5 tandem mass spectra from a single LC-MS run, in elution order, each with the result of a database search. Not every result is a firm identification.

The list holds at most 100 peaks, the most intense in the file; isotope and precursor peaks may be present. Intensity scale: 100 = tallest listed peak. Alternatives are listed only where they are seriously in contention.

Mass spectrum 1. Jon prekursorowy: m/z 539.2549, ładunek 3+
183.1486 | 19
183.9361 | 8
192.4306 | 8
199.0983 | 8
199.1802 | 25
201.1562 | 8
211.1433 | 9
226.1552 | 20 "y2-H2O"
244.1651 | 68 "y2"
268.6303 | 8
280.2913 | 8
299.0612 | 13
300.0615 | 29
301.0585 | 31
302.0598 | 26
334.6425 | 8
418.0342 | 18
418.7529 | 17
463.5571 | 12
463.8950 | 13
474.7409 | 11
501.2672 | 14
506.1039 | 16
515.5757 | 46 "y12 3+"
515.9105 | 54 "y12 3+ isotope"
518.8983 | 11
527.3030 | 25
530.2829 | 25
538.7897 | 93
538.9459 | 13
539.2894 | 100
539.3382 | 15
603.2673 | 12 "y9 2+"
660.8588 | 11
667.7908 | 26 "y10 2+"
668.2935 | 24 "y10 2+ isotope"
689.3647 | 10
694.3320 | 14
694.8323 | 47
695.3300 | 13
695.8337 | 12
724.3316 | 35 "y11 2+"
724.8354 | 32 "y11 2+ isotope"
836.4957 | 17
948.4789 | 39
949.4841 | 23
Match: APIEEEHEHYHPK (prob. 90%)
Bond coverage: 5 of 12 | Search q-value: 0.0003

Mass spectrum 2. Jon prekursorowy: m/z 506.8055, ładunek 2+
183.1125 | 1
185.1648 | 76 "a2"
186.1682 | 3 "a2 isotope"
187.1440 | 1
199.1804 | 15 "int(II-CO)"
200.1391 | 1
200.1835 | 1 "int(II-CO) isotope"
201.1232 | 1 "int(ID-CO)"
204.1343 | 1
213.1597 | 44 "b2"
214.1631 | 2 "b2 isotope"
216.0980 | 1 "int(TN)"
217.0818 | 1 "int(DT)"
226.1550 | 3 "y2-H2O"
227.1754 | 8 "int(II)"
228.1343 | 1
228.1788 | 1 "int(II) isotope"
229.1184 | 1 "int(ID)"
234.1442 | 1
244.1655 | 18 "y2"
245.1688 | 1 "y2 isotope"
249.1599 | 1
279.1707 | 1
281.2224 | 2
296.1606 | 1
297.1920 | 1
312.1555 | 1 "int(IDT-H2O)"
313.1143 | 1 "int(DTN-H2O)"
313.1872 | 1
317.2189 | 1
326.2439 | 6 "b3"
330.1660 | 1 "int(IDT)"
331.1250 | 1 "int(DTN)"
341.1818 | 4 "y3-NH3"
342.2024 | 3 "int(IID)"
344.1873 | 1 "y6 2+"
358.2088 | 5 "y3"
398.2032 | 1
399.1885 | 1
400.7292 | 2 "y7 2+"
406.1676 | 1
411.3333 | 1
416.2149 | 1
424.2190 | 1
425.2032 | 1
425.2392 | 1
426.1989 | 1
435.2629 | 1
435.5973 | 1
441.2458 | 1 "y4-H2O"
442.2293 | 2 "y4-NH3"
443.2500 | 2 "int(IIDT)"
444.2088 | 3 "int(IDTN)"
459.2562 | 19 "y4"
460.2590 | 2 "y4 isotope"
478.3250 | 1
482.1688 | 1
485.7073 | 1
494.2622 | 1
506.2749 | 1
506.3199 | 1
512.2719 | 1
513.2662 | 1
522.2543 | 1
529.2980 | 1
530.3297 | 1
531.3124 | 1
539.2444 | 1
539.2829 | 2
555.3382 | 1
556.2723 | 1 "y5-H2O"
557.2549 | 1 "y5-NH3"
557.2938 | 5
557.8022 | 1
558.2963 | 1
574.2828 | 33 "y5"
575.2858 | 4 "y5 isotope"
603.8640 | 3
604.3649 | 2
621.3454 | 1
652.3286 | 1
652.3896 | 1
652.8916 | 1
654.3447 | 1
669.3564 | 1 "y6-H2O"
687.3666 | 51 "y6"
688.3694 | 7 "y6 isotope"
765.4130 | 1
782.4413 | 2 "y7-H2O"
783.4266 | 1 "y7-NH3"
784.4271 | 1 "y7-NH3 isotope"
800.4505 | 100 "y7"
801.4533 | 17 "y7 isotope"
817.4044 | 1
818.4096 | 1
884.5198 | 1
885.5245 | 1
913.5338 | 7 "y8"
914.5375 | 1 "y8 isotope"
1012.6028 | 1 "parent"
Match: VIIIDTNPK (prob. 99%)
Bond coverage: 7 of 8 | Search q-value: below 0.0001

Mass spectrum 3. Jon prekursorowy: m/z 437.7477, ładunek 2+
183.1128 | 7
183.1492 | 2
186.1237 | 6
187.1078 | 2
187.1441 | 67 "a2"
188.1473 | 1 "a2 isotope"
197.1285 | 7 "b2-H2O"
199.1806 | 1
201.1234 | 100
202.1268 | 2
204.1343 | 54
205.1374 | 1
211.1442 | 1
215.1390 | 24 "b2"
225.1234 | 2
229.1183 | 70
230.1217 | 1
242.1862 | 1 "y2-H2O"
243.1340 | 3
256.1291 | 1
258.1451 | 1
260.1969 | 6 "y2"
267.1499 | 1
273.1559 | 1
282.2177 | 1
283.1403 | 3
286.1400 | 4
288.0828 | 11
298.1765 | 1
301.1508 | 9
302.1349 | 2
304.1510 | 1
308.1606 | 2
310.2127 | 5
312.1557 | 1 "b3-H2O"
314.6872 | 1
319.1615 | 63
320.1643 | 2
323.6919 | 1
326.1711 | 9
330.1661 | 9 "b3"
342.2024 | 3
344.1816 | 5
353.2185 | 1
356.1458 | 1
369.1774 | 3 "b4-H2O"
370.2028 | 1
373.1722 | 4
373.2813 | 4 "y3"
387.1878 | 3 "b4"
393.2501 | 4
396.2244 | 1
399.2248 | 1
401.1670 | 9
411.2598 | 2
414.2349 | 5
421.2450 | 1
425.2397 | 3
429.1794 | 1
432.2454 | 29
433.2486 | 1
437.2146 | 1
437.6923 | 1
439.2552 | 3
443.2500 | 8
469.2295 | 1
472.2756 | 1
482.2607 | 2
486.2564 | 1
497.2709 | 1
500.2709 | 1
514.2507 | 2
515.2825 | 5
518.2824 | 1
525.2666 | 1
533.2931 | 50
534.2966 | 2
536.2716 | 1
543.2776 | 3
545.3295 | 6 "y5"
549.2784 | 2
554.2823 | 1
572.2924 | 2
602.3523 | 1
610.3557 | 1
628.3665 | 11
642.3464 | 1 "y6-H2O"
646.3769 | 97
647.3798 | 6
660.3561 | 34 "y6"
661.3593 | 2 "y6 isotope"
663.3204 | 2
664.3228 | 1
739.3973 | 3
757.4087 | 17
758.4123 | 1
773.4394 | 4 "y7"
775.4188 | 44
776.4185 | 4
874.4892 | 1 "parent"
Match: TIDGDLLK (prob. 99%)
Bond coverage: 6 of 7 | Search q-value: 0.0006

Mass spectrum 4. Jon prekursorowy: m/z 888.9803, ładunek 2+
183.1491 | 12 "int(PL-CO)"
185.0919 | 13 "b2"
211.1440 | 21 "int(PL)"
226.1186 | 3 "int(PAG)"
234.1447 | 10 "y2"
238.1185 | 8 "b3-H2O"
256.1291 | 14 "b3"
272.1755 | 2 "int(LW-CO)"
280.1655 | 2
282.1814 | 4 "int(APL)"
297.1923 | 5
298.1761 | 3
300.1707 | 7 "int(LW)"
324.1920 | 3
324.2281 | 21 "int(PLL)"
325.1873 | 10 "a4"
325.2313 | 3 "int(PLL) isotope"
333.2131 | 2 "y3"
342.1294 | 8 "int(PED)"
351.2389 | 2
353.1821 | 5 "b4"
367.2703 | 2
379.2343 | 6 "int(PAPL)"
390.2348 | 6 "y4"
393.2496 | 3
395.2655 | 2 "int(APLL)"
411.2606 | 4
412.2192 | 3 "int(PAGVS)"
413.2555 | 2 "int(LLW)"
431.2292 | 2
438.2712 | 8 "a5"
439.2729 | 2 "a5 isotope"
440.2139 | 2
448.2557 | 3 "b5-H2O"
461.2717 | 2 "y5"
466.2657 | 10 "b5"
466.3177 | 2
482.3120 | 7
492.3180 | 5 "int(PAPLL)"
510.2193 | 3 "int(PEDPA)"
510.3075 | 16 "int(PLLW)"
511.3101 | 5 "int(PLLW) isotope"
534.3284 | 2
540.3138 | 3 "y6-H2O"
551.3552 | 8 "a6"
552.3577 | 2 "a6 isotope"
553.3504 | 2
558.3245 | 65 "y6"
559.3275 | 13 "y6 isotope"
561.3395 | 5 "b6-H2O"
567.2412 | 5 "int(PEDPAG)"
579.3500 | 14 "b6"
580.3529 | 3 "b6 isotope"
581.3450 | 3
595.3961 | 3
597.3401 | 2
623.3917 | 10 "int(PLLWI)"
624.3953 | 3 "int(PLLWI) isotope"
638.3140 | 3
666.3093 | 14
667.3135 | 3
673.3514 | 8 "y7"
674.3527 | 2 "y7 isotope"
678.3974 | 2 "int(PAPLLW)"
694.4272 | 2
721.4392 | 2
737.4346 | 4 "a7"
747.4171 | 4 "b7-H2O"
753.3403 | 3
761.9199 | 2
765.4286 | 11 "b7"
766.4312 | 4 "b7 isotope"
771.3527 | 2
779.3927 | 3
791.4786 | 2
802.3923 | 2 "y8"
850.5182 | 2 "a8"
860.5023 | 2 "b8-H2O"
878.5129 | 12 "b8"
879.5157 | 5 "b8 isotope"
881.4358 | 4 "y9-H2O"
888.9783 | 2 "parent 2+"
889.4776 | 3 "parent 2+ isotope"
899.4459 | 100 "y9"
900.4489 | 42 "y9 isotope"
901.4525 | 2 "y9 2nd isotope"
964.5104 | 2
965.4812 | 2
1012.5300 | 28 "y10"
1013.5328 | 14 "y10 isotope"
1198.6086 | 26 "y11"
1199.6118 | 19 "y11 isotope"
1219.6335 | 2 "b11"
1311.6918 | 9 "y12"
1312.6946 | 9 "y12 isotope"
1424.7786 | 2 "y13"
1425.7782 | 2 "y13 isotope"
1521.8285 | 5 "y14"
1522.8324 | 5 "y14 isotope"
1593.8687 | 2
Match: SPAPLLWIPEDPAGVSK (prob. 99%)
Bond coverage: 14 of 16 | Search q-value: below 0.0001

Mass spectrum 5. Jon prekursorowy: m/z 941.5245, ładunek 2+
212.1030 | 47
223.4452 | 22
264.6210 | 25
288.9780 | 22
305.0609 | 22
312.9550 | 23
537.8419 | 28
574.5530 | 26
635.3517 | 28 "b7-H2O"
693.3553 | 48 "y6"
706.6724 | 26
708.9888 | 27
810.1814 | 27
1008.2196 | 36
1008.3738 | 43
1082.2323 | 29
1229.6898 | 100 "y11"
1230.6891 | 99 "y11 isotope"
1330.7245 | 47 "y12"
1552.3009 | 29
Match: GLGPNLTPNLLVDFVNAK (prob. 60%)

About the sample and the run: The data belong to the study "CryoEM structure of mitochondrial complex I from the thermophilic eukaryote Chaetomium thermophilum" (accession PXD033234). Source species: Thermochaetoides thermophila. Purified complex I reduced with TCEP, alkylated with IAA, digested on S-Trap, C18 desalted; nanoLC on 50 cm C18 column, 45 min gradient, Orbitrap Fusion Lumos data-dependent HCD. Recorded for this sample: material: purified mitochondrial complex I. The digestion used trypsin. Acquisition details: instrument Orbitrap Fusion Lumos, fragmentation HCD.